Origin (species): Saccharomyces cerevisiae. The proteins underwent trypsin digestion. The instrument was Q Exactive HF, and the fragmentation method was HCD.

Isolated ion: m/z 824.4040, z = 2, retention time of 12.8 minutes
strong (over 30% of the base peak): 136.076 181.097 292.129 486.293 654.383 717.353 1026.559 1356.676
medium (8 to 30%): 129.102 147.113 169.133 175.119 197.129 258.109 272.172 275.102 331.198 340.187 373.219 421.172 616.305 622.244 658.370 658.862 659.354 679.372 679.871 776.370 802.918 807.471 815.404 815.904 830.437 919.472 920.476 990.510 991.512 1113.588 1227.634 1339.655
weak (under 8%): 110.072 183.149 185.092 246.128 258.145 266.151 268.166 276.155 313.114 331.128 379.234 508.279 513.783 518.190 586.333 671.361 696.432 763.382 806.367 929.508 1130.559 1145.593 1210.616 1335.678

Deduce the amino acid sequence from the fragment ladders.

The neutral mass of the precursor (m/z 824.4040, 2+) is 1646.793 Da.

Take water plus a proton (19.018) as the start and read the y series from the C-terminus:
y1 175.119: +156.101 = R
y2 272.172: +97.053 = P
y3 373.219: +101.047 = T
y5 616.305: +243.086 = perhaps D + Q, or E + N, or G + W (order unknown)
y6 717.353: +101.048 = T
y7 830.437: +113.084 = L/I
y8 929.508: +99.071 = V
y9 1026.559: +97.051 = P
y10 1113.588: +87.029 = S
y11 1227.634: +114.046 = N
y12 1356.676: +129.042 = E
End of the y ladder to MH+: 291.12 = perhaps Q + Y (order unknown)

b series, read from the N-terminus, starting from a proton (1.007):
b2 292.129: +291.122 = perhaps Q + Y (order unknown)
b3 421.172: +129.043 = E
b5 622.244: +201.072 = perhaps N + S (order unknown)

These singly charged ions give only part of the sequence: [291.122 Da]ENSPVLT[243.086 Da]TPR. Any L could be I.

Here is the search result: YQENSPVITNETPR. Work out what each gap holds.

291.122 Da is YQ, whose residues add up to 291.122.
243.086 Da is NE, whose residues add up to 243.086.
Whole peptide: calculated 1646.790 Da, measured 1646.793.

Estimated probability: 99%
Annotation: 136.076: Imm-Y | 169.133: int. PV-CO | 175.119: y1 | 185.092: int. SP | 197.129: int. PV | 258.109: int. QE | 272.172: y2 | 275.102: b2-NH3 | 292.129: b2 | 373.219: y3 | 421.172: b3 | 513.783: y9++ | 518.190: b4-NH3 | 616.305: y5 | 622.244: b5 | 717.353: y6 | 815.404: precursor-H2O++ | 815.904: precursor-H2O++ iso1 | 830.437: y7 | 929.508: y8 | 1026.559: y9 | 1113.588: y10 | 1210.616: y11-NH3 | 1227.634: y11 | 1339.655: y12-NH3 | 1356.676: y12